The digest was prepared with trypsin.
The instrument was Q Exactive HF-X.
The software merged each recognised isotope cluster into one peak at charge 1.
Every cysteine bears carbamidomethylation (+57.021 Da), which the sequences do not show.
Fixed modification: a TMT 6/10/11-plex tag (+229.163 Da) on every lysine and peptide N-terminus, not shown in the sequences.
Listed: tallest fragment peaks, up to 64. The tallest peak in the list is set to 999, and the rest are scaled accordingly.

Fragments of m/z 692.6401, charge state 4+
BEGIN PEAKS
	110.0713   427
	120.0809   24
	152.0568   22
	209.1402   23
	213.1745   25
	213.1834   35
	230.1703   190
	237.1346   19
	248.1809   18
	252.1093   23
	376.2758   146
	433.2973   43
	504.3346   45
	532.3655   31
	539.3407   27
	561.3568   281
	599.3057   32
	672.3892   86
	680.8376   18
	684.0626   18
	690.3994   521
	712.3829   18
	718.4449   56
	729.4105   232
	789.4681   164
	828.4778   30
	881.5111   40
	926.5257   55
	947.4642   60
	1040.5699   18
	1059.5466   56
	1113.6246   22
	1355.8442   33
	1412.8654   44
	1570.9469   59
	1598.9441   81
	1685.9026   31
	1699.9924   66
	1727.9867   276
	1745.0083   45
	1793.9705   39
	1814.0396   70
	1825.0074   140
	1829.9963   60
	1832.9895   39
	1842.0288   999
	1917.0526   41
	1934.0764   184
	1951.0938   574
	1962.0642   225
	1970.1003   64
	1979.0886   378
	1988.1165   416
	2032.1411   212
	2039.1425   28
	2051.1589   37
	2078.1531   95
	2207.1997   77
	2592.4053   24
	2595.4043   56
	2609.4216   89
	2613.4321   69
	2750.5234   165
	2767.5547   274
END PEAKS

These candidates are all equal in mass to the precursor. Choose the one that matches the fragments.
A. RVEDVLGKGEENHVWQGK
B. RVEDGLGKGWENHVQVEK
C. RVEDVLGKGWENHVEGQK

C fits best. Counting the matched b and y ions gives 9 for A, 3 for B and 18 for C.

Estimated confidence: secure, 99%
Assignments: Imm-H = 110.0713, internal HV-CO = 209.1402, tag ion = 230.1703, internal HV = 237.1346, internal NH = 252.1093, y1 = 376.2758, y2 = 504.3346, y3 = 561.3568, y4-H2O = 672.3892, y4 = 690.3994, b4-NH3 = 712.3829, b4 = 729.4105, y5 = 789.4681, b5 = 828.4778, y6 = 926.5257, y7 = 1040.5699, b8 = 1355.8442, b9 = 1412.8654, a10 = 1570.9469, b10 = 1598.9441, a11 = 1699.9924, b11 = 1727.9867, a12 = 1814.0396, b12-NH3 = 1825.0074, b12 = 1842.0288, a13 = 1951.0938, b13-NH3 = 1962.0642, b13 = 1979.0886, y14 = 2039.1425, b14 = 2078.1531, b15 = 2207.1997, precursor = 2767.5547